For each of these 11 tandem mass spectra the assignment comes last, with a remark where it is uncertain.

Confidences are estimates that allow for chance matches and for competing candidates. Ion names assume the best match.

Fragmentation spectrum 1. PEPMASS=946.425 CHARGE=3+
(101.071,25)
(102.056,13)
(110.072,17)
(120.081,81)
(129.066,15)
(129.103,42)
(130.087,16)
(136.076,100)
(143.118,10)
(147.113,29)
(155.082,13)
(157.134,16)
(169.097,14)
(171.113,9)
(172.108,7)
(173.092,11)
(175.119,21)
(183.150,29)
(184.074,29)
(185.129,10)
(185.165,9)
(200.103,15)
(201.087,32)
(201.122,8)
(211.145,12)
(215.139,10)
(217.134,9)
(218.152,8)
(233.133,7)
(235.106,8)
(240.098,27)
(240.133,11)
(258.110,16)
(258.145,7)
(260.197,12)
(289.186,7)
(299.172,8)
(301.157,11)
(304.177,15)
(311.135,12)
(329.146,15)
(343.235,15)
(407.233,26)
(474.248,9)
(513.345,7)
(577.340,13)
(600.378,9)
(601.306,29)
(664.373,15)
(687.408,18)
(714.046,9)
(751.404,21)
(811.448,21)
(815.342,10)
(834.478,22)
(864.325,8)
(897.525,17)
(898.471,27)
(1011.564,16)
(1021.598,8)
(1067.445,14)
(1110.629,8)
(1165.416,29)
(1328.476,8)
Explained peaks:
m/z 147.113: y1
m/z 260.197: y2
m/z 407.233: y3
m/z 577.340: y5
m/z 664.373: y6
m/z 751.404: y7
m/z 898.471: y8
m/z 1011.564: y9
m/z 1110.629: y10
m/z 304.177: b2
m/z 1165.416: b9
m/z 1328.476: b10
m/z 864.325: b14^2
m/z 129.103: y1-18
m/z 130.087: y1-17
m/z 343.235: y3-64
m/z 687.408: y7-64
m/z 834.478: y8-64
m/z 474.248: b4-98
m/z 1067.445: b9-98
m/z 815.342: b14-98^2
m/z 143.118: int AV-28
m/z 171.113: int AV
m/z 172.108: int QA-28
m/z 173.092: int AE-28
m/z 200.103: int QA
m/z 201.087: int AE
m/z 235.106: int YA
m/z 240.098: int EQ-18
m/z 240.133: int SGI-18
m/z 258.110: int EQ
m/z 258.145: int SGI
m/z 299.172: int QAV
m/z 311.135: int AEQ-18
m/z 329.146: int AEQ
m/z 101.071: immonium Q
m/z 102.056: immonium E
m/z 120.081: immonium F
m/z 136.076: immonium Y
Leading candidate: RFS[+79.9663]TTFDDDYAEQAVLFSSGIM[+15.9949]LK
Chance of being right: 0.45
Competing matches: RFST[+79.9663]TFDDDYAEQAVLFSSGIM[+15.9949]LK (prob. 0.25); RFSTT[+79.9663]FDDDYAEQAVLFSSGIM[+15.9949]LK (prob. 0.20)
The peaks do not settle the modification site.
Protein match: SPX domain-containing protein (NCU01540, Q7RWZ3)

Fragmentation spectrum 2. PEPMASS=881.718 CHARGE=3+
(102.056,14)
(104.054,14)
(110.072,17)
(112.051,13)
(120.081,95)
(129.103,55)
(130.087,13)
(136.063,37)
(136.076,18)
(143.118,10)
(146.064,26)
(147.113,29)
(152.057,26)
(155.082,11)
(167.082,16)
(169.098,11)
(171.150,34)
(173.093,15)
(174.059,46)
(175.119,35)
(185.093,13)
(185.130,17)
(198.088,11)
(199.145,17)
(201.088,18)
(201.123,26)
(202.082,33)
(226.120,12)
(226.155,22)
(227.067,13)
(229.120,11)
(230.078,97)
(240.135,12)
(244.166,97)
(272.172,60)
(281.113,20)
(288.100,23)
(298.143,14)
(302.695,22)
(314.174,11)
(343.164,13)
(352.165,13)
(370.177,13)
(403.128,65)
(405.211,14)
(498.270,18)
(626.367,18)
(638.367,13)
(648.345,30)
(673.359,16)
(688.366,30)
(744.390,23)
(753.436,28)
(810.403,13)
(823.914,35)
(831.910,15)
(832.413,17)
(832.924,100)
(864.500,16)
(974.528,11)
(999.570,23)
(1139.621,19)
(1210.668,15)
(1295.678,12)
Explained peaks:
m/z 147.113: y1
m/z 244.166: y2
m/z 673.359: y6
m/z 744.390: y7
m/z 174.059: b1
m/z 288.100: b2
m/z 403.128: b3
m/z 129.103: y1-18
m/z 130.087: y1-17
m/z 226.155: y2-18
m/z 146.064: a1
m/z 343.164: int NDI
m/z 104.054: immonium M
Leading candidate: [+42.0106]-MNDISDNSSNSLANGGT[+79.9663]VANSDIPK
Chance of being right: 0.70
Competing matches: [+42.0106]-MNDISDNSSNS[+79.9663]LANGGTVANSDIPK (prob. 0.05); [+42.0106]-MNDIS[+79.9663]DNSSNSLANGGTVANSDIPK (prob. 0.05)
The peaks do not settle the modification site.

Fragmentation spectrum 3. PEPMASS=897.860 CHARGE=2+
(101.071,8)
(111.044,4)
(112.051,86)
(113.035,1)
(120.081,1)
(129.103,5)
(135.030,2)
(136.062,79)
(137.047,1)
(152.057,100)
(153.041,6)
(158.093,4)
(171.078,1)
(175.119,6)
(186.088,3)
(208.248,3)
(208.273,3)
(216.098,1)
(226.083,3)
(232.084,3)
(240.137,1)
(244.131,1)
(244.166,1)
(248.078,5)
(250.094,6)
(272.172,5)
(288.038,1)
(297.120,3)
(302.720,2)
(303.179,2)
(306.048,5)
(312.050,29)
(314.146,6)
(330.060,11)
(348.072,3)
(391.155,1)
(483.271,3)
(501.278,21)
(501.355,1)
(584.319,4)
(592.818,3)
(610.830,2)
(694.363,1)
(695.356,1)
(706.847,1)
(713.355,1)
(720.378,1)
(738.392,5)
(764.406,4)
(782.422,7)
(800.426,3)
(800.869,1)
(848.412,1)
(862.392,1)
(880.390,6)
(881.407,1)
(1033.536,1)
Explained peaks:
m/z 175.119: y1
m/z 303.179: y2
m/z 501.278: y4
m/z 880.390: y7
m/z 186.088: b2
m/z 314.146: b3
m/z 483.271: y4-18
m/z 584.319: y5-98
m/z 782.422: y7-98
m/z 862.392: y7-18
m/z 297.120: b3-17
m/z 158.093: a2
m/z 101.071: immonium Q
Leading candidate: NAQS[+79.9663]M[+15.9949]SSLPTT[+79.9663]PTQR
Chance of being right: 0.45
Competing matches: NAQSM[+15.9949]SS[+79.9663]LPTT[+79.9663]PTQR (prob. 0.20); NAQSM[+15.9949]S[+79.9663]SLPTT[+79.9663]PTQR (prob. 0.15)
The peaks do not settle the modification site.
Protein match: FAD-dependent oxidoreductase-like enzyme (NCU05559, Q7S704)

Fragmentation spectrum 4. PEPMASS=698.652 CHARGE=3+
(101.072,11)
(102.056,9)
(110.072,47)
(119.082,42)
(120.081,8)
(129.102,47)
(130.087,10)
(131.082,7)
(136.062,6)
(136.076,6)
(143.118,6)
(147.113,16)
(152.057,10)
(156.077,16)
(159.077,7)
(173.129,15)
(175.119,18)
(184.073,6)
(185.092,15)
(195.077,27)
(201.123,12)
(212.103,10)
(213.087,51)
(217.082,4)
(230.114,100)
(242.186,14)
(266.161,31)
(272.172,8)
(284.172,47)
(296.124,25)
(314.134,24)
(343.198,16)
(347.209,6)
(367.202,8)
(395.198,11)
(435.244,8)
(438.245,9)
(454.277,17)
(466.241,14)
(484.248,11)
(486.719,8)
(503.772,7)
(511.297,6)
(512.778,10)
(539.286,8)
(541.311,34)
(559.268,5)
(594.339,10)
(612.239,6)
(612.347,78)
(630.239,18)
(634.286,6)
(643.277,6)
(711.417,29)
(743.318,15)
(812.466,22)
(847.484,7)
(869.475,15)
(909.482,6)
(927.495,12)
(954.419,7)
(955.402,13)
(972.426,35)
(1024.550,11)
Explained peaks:
m/z 147.113: y1
m/z 284.172: y2
m/z 454.277: y4
m/z 541.311: y5
m/z 612.347: y6
m/z 711.417: y7
m/z 812.466: y8
m/z 927.495: y9
m/z 1024.550: y10
m/z 512.778: y10^2
m/z 230.114: b2
m/z 343.198: b3
m/z 129.102: y1-18
m/z 130.087: y1-17
m/z 266.161: y2-18
m/z 594.339: y6-18
m/z 347.209: y7-18^2
m/z 909.482: y9-18
m/z 503.772: y10-18^2
m/z 212.103: b2-18
m/z 213.087: b2-17
m/z 972.426: b9-98
m/z 486.719: b9-98^2
m/z 643.277: b12-98^2
m/z 131.082: int AS-28
m/z 159.077: int AS
m/z 173.129: int TV-28
m/z 201.123: int TV
m/z 217.082: int DT
m/z 242.186: int IK
m/z 296.124: int PDT-18
m/z 314.134: int PDT
m/z 101.072: immonium Q
m/z 110.072: immonium H
Leading candidate: TQIKDSDS[+79.9663]DPDTVASGLHK
Chance of being right: 0.65
Competing matches: TQIKDS[+79.9663]DSDPDTVASGLHK (prob. 0.35)
The peaks do not settle the modification site.
Protein match: Acetyl-coenzyme A transporter 1 (NCU09101, Q7SFP9)

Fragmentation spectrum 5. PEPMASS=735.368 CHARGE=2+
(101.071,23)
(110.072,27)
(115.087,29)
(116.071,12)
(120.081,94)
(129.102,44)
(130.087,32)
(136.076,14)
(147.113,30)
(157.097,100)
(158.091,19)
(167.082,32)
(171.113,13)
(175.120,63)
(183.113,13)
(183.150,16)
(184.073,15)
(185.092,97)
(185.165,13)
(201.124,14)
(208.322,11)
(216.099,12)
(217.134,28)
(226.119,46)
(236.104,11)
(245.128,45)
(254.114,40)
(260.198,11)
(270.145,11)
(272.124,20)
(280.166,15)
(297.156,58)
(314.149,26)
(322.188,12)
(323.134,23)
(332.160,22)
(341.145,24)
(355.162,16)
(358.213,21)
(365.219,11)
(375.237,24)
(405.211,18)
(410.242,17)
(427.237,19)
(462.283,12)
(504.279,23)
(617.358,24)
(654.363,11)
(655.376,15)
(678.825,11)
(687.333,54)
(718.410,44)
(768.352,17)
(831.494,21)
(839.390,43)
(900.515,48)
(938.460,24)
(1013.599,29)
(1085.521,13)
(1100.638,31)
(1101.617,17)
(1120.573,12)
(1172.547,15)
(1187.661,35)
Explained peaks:
m/z 175.120: y1
m/z 375.237: y3
m/z 504.279: y4
m/z 617.358: y5
m/z 718.410: y6
m/z 831.494: y7
m/z 185.092: b2
m/z 272.124: b3
m/z 158.091: y1-17
m/z 358.213: y3-17
m/z 900.515: y8-98
m/z 1013.599: y9-98
m/z 1100.638: y10-98
m/z 1187.661: y11-98
m/z 167.082: b2-18
m/z 254.114: b3-18
m/z 341.145: b4-18
m/z 157.097: a2
Leading candidate: SPSSLS[+79.9663]LTLESLR
Chance of being right: 0.99
Elemental formula: C59H105N16O25P | Matched intensity: 40% | Bond coverage: 8 of 12 | Protein match: PX domain-containing protein (NCU04585, Q1K654)

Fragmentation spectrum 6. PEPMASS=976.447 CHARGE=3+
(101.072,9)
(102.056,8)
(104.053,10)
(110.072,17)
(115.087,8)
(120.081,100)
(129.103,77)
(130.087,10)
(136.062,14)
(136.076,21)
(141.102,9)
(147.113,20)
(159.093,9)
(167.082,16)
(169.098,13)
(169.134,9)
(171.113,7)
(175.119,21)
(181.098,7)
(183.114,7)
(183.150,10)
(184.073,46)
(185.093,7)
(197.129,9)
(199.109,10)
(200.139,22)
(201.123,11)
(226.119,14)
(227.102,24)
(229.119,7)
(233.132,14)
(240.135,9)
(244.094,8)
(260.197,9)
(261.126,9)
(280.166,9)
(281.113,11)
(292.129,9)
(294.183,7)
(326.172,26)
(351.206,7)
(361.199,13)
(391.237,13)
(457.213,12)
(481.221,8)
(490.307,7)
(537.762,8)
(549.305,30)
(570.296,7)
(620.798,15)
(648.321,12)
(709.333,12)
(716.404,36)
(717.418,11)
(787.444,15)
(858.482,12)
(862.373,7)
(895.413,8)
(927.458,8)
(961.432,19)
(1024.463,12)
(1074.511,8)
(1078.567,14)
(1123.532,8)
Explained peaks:
m/z 147.113: y1
m/z 260.197: y2
m/z 391.237: y3
m/z 490.307: y4
m/z 716.404: y6
m/z 787.444: y7
m/z 858.482: y8
m/z 1078.567: y10
m/z 261.126: b2
m/z 862.373: b7
m/z 961.432: b8
m/z 481.221: b8^2
m/z 1074.511: b9
m/z 537.762: b9^2
m/z 129.103: y1-18
m/z 130.087: y1-17
m/z 197.129: b2-64
m/z 233.132: a2
m/z 240.135: int AAP
m/z 292.129: int GYA
m/z 326.172: int PEV
m/z 457.213: int PEVM
m/z 570.296: int PEVML
m/z 102.056: immonium E
m/z 104.053: immonium M
m/z 120.081: immonium F
m/z 136.076: immonium Y
Leading candidate: M[+15.9949]LDNKDEVLTTMAGS[+79.9663]FGYAAPEVMLK
Chance of being right: 0.55
Competing matches: M[+15.9949]LDNKDEVLTT[+79.9663]MAGSFGYAAPEVMLK (prob. 0.20); M[+15.9949]LDNKDEVLT[+79.9663]TMAGSFGYAAPEVMLK (prob. 0.15)
The peaks do not settle the modification site.
Protein match: calcium/calmodulin-dependent protein kinase (camk-1, V5IQT6)

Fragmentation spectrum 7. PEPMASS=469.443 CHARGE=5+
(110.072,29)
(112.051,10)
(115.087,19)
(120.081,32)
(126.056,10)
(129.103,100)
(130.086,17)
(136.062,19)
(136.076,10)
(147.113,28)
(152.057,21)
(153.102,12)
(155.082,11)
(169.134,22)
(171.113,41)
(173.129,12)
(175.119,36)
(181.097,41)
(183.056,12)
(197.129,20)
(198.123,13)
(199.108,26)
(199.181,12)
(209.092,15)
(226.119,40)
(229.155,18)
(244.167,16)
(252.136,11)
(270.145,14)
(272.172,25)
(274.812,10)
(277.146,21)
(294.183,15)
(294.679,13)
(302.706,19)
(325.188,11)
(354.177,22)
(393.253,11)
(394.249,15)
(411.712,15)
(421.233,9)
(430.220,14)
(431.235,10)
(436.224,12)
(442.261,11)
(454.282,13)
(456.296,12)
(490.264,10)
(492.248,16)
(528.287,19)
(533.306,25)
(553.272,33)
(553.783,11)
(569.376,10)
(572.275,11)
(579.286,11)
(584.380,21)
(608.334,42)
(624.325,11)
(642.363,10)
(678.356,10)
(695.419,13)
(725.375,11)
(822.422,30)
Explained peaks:
m/z 175.119: y1
m/z 277.146: y5^2
m/z 624.325: y6
m/z 725.375: y7
m/z 822.422: y8
m/z 411.712: y8^2
m/z 274.812: y8^3
m/z 608.334: y12^2
m/z 199.108: b2
m/z 181.097: b2-18
m/z 171.113: a2
m/z 252.136: int PTA-18
m/z 270.145: int PTA
m/z 294.183: int PPV
m/z 393.253: int PPVV
m/z 490.264: int PTPPP
m/z 110.072: immonium H
Leading candidate: TPPVVAST[+79.9663]PTPPPAKPTAPSHGR
Chance of being right: 0.35
Competing matches: TPPVVASTPT[+79.9663]PPPAKPTAPSHGR (prob. 0.25); TPPVVAS[+79.9663]TPTPPPAKPTAPSHGR (prob. 0.15); T[+79.9663]PPVVASTPTPPPAKPTAPSHGR (prob. 0.10)
The peaks do not settle the modification site.
Protein match: MIF4G domain-containing protein (NCU07868, U9WGE0)

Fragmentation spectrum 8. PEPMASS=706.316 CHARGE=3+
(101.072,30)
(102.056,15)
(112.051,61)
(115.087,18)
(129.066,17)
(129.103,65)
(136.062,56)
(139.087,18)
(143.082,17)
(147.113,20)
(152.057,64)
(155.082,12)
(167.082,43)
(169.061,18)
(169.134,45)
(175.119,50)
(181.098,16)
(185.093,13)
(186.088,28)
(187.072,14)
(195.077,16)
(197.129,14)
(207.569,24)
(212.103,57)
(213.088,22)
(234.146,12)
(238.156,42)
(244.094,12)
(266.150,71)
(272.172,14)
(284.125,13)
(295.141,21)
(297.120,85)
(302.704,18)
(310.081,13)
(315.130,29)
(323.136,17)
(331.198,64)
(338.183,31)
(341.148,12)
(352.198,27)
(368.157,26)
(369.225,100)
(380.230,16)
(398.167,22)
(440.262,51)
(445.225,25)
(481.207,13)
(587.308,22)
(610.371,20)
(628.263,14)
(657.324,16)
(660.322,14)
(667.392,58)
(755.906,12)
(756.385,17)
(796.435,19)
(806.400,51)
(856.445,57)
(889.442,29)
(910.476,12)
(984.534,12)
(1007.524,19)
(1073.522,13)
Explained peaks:
m/z 175.119: y1
m/z 272.172: y2
m/z 369.225: y3
m/z 440.262: y4
m/z 610.371: y6
m/z 667.392: y7
m/z 796.435: y8
m/z 910.476: y9
m/z 1007.524: y10
m/z 187.072: b2
m/z 315.130: b3
m/z 352.198: y3-17
m/z 169.061: b2-18
m/z 297.120: b3-18
m/z 368.157: b4-18
m/z 102.056: a1
m/z 244.094: int GEG
m/z 266.150: int APP
m/z 323.136: int PNE-18
m/z 341.148: int PNE
m/z 398.167: int PNEG
m/z 101.072: immonium Q
Leading candidate: EGQAQGEGATT[+79.9663]PNEGGLAPPR
Chance of being right: 0.70
Competing matches: EGQAQGEGAT[+79.9663]TPNEGGLAPPR (prob. 0.30)
The peaks do not settle the modification site.
Protein match: Eukaryotic translation initiation factor 2A (NCU06099, Q7S5I8)

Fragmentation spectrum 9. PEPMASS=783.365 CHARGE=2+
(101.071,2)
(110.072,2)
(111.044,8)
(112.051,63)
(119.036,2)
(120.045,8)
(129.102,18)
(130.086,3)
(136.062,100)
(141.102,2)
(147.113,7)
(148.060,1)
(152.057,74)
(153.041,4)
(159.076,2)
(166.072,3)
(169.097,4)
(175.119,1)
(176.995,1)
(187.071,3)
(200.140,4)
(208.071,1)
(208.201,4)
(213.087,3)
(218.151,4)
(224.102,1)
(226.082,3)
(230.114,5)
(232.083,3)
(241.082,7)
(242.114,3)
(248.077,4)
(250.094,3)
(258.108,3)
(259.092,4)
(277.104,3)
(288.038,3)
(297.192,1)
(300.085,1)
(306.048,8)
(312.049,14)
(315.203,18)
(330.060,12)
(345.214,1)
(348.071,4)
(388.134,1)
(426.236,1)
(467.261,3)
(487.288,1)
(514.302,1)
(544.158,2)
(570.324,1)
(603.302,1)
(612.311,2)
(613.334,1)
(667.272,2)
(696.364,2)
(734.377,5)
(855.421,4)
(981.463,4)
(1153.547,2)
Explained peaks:
m/z 147.113: y1
m/z 218.151: y2
m/z 315.203: y3
m/z 514.302: y5
m/z 855.421: y8
m/z 200.140: b2
m/z 487.288: b5
m/z 129.102: y1-18
m/z 130.086: y1-17
m/z 297.192: y3-18
m/z 426.236: y4-17
m/z 981.463: y10-98
m/z 613.334: b7-98
m/z 1153.547: b12-98
m/z 734.377: precursor-98^2
m/z 101.071: immonium Q
Leading candidate: KASTVGS[+79.9663]PDEAQPAK
Chance of being right: 0.90
Elemental formula: C62H105N18O27P | Matched intensity: 17% | Bond coverage: 7 of 14 | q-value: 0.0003 | Protein match: RanBD1 domain-containing protein (NCU06644, Q1K6W4)

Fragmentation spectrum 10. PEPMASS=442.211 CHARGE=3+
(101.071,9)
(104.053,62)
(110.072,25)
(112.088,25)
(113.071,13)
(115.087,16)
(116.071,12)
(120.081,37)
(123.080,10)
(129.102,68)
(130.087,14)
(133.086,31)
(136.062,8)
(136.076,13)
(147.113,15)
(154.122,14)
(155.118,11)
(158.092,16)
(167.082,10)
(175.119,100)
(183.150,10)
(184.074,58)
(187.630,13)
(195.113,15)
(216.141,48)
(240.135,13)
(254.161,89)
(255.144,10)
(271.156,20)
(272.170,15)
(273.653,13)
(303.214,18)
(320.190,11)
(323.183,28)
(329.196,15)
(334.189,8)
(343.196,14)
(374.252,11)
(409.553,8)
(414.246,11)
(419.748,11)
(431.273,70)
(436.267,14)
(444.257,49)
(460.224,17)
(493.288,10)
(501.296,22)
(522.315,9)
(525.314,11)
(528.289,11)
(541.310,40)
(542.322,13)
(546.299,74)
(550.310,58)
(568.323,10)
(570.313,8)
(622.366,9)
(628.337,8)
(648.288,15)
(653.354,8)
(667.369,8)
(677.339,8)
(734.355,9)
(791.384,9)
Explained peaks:
m/z 175.119: y1
m/z 303.214: y2
m/z 374.252: y3
m/z 187.630: y3^2
m/z 431.273: y4
m/z 216.141: y4^2
m/z 546.299: y5
m/z 273.653: y5^2
m/z 677.339: y6
m/z 734.355: y7
m/z 791.384: y8
m/z 254.161: b2
m/z 648.288: b6
m/z 158.092: y1-17
m/z 414.246: y4-17
m/z 528.289: y5-18
m/z 323.183: b3-98
m/z 436.267: b4-98
m/z 493.288: b5-98
m/z 550.310: b6-98
m/z 409.553: precursor-98^3
m/z 104.053: immonium M
m/z 112.088: immonium R-17
Leading candidate: RPS[+79.9663]IGGMDGAKR
Chance of being right: 0.99
Elemental formula: C50H90N19O19PS | Matched intensity: 50% | Bond coverage: 9 of 11 | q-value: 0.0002 | Protein match: Uncharacterized protein (NCU09481, Q7SC02)

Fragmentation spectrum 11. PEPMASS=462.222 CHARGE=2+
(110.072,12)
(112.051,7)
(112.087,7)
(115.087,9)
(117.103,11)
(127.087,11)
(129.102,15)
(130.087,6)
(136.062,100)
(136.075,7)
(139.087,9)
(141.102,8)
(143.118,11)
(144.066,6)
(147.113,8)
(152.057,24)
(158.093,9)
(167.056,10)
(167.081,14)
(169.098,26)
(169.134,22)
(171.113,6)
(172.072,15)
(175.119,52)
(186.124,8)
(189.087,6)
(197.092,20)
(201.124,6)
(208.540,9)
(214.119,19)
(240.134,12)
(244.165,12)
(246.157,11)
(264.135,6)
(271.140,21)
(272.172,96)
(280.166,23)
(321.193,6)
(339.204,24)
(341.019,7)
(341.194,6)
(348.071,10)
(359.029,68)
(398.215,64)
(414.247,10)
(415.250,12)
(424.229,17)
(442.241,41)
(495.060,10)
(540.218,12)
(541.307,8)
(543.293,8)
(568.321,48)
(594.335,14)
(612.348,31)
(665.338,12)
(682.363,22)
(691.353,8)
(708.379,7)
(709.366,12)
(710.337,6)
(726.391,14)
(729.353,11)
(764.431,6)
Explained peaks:
m/z 175.119: y1
m/z 272.172: y2
m/z 540.218: y4
m/z 214.119: b2
m/z 271.140: b3
m/z 158.093: y1-17
m/z 341.194: y3-98
m/z 442.241: y4-98
m/z 612.348: y6-98
m/z 726.391: y7-98
m/z 197.092: b2-17
m/z 186.124: a2
m/z 112.087: immonium R-17
Leading candidate: VNGITS[+79.9663]PR
Chance of being right: 0.98
Elemental formula: C35H63N12O15P | Matched intensity: 29% | Bond coverage: 5 of 7 | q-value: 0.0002 | Protein match: Uncharacterized protein (NCU00388, Q7RYS2)

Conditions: Sample organism: Neurospora crassa. For digestion, trypsin was used. The instrument used was Q Exactive.